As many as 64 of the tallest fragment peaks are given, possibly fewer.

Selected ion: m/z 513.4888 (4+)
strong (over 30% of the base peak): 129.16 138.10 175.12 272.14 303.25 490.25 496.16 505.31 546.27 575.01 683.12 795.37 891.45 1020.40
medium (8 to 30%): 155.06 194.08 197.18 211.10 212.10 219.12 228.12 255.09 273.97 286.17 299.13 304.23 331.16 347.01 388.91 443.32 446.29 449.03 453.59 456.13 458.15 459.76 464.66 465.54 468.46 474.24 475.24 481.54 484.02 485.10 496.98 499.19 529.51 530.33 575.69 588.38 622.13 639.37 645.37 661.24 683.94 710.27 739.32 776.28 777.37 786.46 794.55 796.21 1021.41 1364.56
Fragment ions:
| m/z | ion |
|---|---|
| 175.12 | y1 +R |
| 303.25 | y2 +K |
| 546.27 | y4 +NE |
| 661.24 | y5 +D |
| 331.16 | y5 2+ |
| 776.28 | y6 +D |
| 388.91 | y6 2+ |
| 891.45 | y7 +D |
| 1020.40 | y8 +E |
| 575.01 | y9 2+ +K |
| 639.37 | y10 2+ +E |
| 1364.56 | y11 +S |
| 683.12 | y11 2+ |
| 739.32 | y12 2+ +I |
| 228.12 | b2 +VQ |
| 299.13 | b3 +A |
| 286.17 | y2-NH3 |
| 794.55 | y13-H2O 2+ |
| 211.10 | b2-NH3 |
| 443.32 | b8-H2O 2+ |
| 446.29 | b4 or y7 2+ |
| 777.37 | y6 isotope |
| 1021.41 | y8 isotope |
Match: VQAM(ox)QISEKEDDDNEKR
Confidence in the match: 0.99
PTMs: oxidation on M4; Monoisotopic mass: 2049.9273 Da; Precursor error: -0.6 ppm; Measured neutral mass: 2049.926 Da; Order not shown by the fragments: V1-Q2, M4-Q5, N14-E15

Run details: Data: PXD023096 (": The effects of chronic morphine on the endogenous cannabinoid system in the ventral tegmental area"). Origin (species): Rattus norvegicus. The instrument in this experiment was Orbitrap Fusion Lumos. Low-resolution MS/MS; allow 0.5 m/z on fragment masses.